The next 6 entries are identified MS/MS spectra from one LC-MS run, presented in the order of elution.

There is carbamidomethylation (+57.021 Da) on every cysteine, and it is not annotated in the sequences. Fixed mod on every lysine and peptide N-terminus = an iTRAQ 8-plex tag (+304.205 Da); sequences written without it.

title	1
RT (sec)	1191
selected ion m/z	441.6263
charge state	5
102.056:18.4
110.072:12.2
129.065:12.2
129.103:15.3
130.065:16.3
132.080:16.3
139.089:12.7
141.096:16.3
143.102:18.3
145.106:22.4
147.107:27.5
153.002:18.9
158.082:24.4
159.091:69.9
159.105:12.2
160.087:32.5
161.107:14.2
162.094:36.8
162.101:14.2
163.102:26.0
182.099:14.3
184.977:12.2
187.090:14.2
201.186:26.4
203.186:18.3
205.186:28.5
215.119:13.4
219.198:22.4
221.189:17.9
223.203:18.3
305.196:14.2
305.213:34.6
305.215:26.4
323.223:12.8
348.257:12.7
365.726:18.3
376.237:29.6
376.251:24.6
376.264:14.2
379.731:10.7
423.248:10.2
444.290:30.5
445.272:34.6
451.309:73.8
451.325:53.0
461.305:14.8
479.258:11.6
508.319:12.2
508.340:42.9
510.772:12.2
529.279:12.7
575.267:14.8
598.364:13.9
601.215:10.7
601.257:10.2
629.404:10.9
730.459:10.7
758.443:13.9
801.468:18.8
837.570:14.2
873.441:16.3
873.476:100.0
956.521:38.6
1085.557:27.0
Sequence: RPAEDM(ox)EEEQAFK
Assignment confidence: highly likely
Chemical formula: C80[13C]14H150N24[15N]2O32S
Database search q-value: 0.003
Order not shown by the fragments: P2-A3, M6-F12
Ion assignments: 102.056 = imm. E; 305.213 = cleaved tag; 379.731 = b(4)++; 451.325 = y(1); 461.305 = b(1); 629.404 = b(3); 758.443 = b(4); 873.476 = b(5); 1085.557 = b(7)-CH4SO

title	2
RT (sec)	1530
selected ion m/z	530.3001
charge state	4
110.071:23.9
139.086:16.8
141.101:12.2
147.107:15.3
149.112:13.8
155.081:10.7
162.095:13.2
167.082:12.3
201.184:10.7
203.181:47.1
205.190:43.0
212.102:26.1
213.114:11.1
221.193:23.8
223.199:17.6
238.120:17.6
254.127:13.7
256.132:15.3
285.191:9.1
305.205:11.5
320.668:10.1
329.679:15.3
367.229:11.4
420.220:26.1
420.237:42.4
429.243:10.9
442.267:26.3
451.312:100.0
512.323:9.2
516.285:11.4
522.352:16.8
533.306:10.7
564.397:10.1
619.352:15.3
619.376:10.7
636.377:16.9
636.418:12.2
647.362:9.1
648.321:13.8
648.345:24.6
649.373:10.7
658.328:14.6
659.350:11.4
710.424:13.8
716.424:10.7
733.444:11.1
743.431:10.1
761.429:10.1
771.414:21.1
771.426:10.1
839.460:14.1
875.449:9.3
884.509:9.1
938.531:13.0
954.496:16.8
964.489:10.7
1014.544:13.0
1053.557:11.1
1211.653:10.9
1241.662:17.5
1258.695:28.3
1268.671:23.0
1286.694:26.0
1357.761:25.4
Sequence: DLDINRPGTVPNAK
Assignment confidence: highly likely
Chemical formula: C78[13C]14H156N26[15N]2O28
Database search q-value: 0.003
Order not shown by the fragments: L2-D3, N5-R6, P7-T9, P11-N12
Ion assignments: 367.229 = y(4)++; 420.237 = b(1); 451.312 = y(1); 516.285 = b(6)++; 522.352 = y(2); 619.376 = y(3)-NH3; 648.345 = b(3); 716.424 = y(4)-NH3; 733.444 = y(4); 743.431 = b(4)-H2O; 761.429 = b(4); 1014.544 = b(6)-NH3; 1258.695 = a(9); 1268.671 = b(9)-H2O; 1286.694 = b(9); 1357.761 = y(10)

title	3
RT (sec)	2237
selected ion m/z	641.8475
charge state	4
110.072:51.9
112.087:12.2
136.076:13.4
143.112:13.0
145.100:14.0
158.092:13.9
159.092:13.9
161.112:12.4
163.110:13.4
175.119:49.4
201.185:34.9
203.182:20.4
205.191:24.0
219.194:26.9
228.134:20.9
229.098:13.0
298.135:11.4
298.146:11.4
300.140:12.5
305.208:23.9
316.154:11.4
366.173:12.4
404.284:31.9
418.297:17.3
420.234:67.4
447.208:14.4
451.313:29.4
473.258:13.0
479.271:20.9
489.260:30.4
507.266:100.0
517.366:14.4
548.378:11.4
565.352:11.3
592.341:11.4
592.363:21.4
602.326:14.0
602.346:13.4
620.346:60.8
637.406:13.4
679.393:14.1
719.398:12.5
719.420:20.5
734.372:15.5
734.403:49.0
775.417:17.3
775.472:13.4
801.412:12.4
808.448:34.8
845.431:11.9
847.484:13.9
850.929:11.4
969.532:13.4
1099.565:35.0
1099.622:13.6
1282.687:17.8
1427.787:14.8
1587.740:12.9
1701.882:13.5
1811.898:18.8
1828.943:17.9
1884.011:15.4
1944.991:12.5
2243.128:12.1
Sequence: DSIVQLCTARPERPMAFLR
Assignment confidence: highly likely
Chemical formula: C104[13C]7H186N33[15N]O31S2
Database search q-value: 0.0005
Order not shown by the fragments: L6-R13, P14-L18
Ion assignments: 112.087 = imm. R-NH3; 158.092 = y(1)-NH3; 175.119 = y(1); 305.208 = cleaved tag; 420.234 = b(1); 479.271 = a(2); 489.260 = b(2)-H2O; 507.266 = b(2); 592.363 = a(3); 602.346 = b(3)-H2O; 620.346 = b(3); 719.420 = b(4); 734.403 = y(6); 847.484 = b(5); 850.929 = y(14)-NH3++; 1099.565 = y(9)-NH3; 1282.687 = parent++; 1828.943 = y(15)-NH3; 1944.991 = y(16)

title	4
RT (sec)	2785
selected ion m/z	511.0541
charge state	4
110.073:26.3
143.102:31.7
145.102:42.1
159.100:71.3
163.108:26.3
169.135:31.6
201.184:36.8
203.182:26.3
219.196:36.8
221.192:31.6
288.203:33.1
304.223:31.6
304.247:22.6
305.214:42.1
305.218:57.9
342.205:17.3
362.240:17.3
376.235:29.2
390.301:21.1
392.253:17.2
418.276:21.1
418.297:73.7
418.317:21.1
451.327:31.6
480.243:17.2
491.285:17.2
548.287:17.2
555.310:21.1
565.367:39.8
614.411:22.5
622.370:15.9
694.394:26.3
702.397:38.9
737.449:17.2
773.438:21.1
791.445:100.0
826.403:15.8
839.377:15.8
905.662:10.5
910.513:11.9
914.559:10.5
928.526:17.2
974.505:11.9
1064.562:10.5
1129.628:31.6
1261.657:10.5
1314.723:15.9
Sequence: IPVLSWIHPENK
Assignment confidence: almost certain
Chemical formula: C82[13C]14H153N23[15N]2O23
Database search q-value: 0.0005
Order not shown by the fragments: P2-V3, S5-I7
Ion assignments: 110.073 = imm. H; 305.214 = cleaved tag; 390.301 = a(1); 418.297 = b(1); 451.327 = y(1); 565.367 = y(2); 614.411 = b(3); 694.394 = y(3); 773.438 = y(4)-H2O; 791.445 = y(4); 910.513 = y(5)-H2O; 928.526 = y(5); 1314.723 = y(8)

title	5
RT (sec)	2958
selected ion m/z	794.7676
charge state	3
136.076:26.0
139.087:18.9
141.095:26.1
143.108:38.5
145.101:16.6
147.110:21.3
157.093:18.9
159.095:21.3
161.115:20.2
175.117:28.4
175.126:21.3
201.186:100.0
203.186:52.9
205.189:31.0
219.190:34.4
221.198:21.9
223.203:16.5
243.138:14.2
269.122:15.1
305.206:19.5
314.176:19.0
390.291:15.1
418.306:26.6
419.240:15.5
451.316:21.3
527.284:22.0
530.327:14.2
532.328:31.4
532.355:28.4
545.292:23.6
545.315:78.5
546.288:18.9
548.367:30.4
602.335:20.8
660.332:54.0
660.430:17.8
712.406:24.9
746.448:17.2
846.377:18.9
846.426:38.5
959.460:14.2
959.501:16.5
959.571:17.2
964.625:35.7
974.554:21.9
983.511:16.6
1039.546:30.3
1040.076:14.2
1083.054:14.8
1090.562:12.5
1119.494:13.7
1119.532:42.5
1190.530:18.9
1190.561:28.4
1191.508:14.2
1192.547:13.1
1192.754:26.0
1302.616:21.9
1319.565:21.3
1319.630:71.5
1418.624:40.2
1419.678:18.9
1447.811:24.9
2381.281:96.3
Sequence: LNKVEACLWDQLER
Assignment confidence: almost certain
Chemical formula: C91[13C]14H172N28[15N]2O30S
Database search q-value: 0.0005
Order not shown by the fragments: L1-K3, Q11-L12
Ion assignments: 175.117 = y(1); 527.284 = y(4)-H2O; 532.355 = b(4)++; 545.315 = y(4); 660.332 = y(5); 712.406 = b(7)++; 846.426 = y(6); 959.501 = y(7); 964.625 = b(3); 1040.076 = b(12)++; 1119.532 = y(8); 1190.561 = y(9); 1192.754 = b(5); 1319.630 = y(10)

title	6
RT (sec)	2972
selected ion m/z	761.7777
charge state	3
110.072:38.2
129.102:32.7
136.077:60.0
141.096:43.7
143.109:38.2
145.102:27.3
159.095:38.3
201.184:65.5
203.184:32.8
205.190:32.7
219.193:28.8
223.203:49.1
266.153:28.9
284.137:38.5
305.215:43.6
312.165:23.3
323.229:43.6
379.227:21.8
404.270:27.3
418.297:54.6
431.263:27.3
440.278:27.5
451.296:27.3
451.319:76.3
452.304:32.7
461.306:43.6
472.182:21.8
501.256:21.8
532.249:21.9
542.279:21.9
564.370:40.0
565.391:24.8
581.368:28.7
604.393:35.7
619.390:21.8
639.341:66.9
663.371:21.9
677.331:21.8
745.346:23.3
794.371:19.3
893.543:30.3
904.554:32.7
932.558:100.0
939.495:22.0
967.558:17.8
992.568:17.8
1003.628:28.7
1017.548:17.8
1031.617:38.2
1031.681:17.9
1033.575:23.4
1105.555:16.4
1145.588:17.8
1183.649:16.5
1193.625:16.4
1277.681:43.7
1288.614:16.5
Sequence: RPFGVAVMDITDIIK
Assignment confidence: almost certain
Chemical formula: C90[13C]14H175N25[15N]2O27S
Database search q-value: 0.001
Order not shown by the fragments: P2-V5, M8-D9, T11-I14
Ion assignments: 431.263 = b(5)++; 451.319 = y(1); 461.306 = b(1); 639.341 = b(9)++; 893.543 = y(5); 904.554 = a(6); 932.558 = b(6); 1003.628 = a(7); 1031.617 = b(7); 1277.681 = b(9)

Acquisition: The sample is from Felis catus. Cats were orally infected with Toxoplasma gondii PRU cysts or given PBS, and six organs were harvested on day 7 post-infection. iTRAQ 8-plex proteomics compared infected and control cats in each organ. Sample details: time: 7 days post-infection. Digest: trypsin. Instrument: TripleTOF 5600.